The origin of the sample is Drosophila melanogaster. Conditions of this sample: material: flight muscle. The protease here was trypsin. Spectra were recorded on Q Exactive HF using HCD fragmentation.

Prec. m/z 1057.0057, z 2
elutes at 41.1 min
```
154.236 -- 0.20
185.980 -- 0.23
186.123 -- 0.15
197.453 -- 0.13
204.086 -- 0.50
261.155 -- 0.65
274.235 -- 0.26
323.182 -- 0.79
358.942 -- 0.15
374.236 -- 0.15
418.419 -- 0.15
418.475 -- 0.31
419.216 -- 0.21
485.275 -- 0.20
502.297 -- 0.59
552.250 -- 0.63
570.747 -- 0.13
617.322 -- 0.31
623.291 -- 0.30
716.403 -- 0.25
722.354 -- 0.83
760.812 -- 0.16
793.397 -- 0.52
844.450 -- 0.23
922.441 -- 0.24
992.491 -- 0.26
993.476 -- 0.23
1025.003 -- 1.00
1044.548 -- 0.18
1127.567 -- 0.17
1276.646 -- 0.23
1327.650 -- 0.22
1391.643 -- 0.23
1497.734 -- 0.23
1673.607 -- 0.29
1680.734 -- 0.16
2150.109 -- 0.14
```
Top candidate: (cam)-KHNDAVAEM(ox)AEQVDQLNK [0.70]; alternatively K(cam)HNDAVAEM(ox)AEQVDQLNK [0.20]
Localization is not certain.
Explained peaks under the best match:
```
154.236 -- 0.20 ?
185.980 -- 0.23 ?
186.123 -- 0.15 b1
197.453 -- 0.13 ?
204.086 -- 0.50 ?
261.155 -- 0.65 y2
274.235 -- 0.26 ?
323.182 -- 0.79 b2
358.942 -- 0.15 ?
374.236 -- 0.15 y3
418.419 -- 0.15 ?
418.475 -- 0.31 ?
419.216 -- 0.21 b3-H2O
485.275 -- 0.20 y4-NH3
502.297 -- 0.59 y4
552.250 -- 0.63 b4
570.747 -- 0.13 b10²⁺
617.322 -- 0.31 y5
623.291 -- 0.30 b5
716.403 -- 0.25 y6
722.354 -- 0.83 b6
760.812 -- 0.16 ?
793.397 -- 0.52 b7
844.450 -- 0.23 y7
922.441 -- 0.24 b8
992.491 -- 0.26 ?
993.476 -- 0.23 ?
1025.003 -- 1.00 p-CH4SO²⁺
1044.548 -- 0.18 y9
1127.567 -- 0.17 y10-CH4SO
1276.646 -- 0.23 ?
1327.650 -- 0.22 y12-CH4SO
1391.643 -- 0.23 y12
1497.734 -- 0.23 ?
1673.607 -- 0.29 ?
1680.734 -- 0.16 ?
2150.109 -- 0.14 ?
```